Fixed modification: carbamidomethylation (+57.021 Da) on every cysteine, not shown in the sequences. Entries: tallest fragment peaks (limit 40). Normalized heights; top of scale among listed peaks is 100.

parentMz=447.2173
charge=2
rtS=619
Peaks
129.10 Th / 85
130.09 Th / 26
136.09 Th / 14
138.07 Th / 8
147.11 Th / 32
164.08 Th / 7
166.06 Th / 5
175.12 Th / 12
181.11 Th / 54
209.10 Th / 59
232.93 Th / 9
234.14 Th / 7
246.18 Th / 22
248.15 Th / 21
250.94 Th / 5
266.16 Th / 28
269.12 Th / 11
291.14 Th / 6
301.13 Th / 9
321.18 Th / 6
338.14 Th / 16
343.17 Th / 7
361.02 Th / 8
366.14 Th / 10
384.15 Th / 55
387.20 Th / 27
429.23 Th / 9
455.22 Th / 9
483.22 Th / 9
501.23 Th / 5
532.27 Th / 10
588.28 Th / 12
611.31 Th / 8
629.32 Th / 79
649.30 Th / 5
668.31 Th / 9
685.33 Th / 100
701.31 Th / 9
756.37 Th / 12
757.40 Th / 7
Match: HAPGGGGGQR (90%)
Mods: none | Calculated mass: 892.4264 Da | Mass error: -7.1 ppm | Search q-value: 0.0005 | Taxon: Mus musculus | Order not fixed by the main ion series: G4-Q9
Fragment matches:
- 175.12: y1
- 181.11: a2
- 209.10: b2
- 269.12: internal-PGGG
- 343.17: y8++
- 588.28: y7
- 668.31: y8-NH3
- 685.33: y8
- 701.31: b9-H2O
- 756.37: y9

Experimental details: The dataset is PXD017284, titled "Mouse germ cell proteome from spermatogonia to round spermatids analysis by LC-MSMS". Species sampled: Mus musculus. Conditions of this sample: material: male germ cells; fraction: fraction 1. Digestion: trypsin. Fragmentation was carried out by HCD, with Q Exactive HF as the instrument.